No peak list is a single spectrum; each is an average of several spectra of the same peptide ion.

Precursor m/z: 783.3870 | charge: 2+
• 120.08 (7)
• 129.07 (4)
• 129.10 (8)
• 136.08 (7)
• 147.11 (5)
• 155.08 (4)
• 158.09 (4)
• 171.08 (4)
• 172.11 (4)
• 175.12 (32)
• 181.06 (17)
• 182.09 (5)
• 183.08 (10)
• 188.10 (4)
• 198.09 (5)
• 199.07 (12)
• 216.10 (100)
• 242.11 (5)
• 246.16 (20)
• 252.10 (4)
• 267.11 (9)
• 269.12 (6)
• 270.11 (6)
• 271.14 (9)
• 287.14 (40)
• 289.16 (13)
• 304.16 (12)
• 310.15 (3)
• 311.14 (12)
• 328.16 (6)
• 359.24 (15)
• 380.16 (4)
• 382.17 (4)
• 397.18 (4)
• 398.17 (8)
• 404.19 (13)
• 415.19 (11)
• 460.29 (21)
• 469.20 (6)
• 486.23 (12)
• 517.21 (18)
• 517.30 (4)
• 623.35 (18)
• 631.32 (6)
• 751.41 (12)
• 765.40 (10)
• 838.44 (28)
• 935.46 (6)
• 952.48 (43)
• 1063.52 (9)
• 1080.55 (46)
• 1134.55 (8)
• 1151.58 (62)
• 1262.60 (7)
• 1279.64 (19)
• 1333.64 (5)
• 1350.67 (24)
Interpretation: SQAQAQNSQYTLAR - 99%
Mods: none | Monoisotopic mass: 1564.7594 Da | Bonds covered: 12 of 13
Annotated peaks:
y(1)	175.12
y(2)	246.16
y(3)	359.24
y(4)	460.29
y(5)	623.35
y(6)	751.41
y(7)	838.44
y(8)	952.48
y(9)	1080.55
y(10)	1151.58
y(11)	1279.64
y(12)	1350.67
b(2)	216.10
b(3)	287.14
b(4)	415.19
b(5)	486.23
y(1)-NH3	158.09
y(8)-NH3	935.46
y(9)-NH3	1063.52
y(10)-NH3	1134.55
y(11)-H2O 2+	631.32
y(12)-NH3	1333.64
b(2)-H2O	198.09
b(2)-NH3	199.07
b(3)-H2O	269.12
b(3)-NH3	270.11
b(4)-H2O	397.18
b(4)-NH3	398.17
b(5)-NH3	469.20
a(2)	188.10
int. AQA	271.14
int. QAQ	328.16
imm. Y	136.08

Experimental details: Sample source (organism): Escherichia coli. Ion dissociation was performed by HCD.